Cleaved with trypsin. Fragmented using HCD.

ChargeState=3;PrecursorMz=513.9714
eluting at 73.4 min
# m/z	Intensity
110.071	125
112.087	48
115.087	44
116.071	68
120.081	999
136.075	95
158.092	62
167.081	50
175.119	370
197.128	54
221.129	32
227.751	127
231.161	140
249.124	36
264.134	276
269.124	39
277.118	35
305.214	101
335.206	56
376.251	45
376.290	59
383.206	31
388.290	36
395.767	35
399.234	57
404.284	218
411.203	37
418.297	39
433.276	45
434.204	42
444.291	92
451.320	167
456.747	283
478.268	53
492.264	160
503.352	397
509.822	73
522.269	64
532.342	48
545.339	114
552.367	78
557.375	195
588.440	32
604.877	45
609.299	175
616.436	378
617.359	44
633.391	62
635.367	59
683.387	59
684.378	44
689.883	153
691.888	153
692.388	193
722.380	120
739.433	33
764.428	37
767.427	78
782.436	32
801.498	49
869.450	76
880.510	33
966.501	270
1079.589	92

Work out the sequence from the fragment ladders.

Since the precursor at m/z 513.9714 has charge 3+, its neutral mass is 1538.892 Da.

The y ions, taken from the C-terminus, build up from water plus a proton (19.018):
y1 175.119: +156.101 = R
y ion 522.269: +347.150 = a gap (residues unknown)
y ion 609.299: +87.030 = S
y ion 722.380: +113.081 = L/I
y ion 869.450: +147.070 = F
y ion 966.501: +97.051 = P
y ion 1079.589: +113.088 = L/I
Gap between the last y ion and the whole peptide (MH+): 460.31 = R with the terminal +304.21

Putting the steps together: [+304.2071]-RLPFLS<gap 347.150>R. This is not a full sequence. L = Leu or Ile.

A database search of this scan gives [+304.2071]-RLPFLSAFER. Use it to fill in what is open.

347.150: AFE, 347.148 by calculation
The whole peptide comes to 1538.889 Da, against 1538.892 measured.

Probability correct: 99%
Peak annotations: 175.12 (y1+), 522.27 (y4+), 609.30 (y5+), 722.38 (y6+), 869.45 (y7+), 966.50 (y8+), 1079.59 (y9+), 231.16 (b1++), 509.82 (b6++), 545.34 (b7++), 158.09 (y1-NH3+), 434.20 (y3-NH3+), 557.38 (b2-NH3+), 801.50 (b4-NH3+), 112.09 (imm(R-NH3)), 120.08 (imm(F)), 305.21 (whole tag)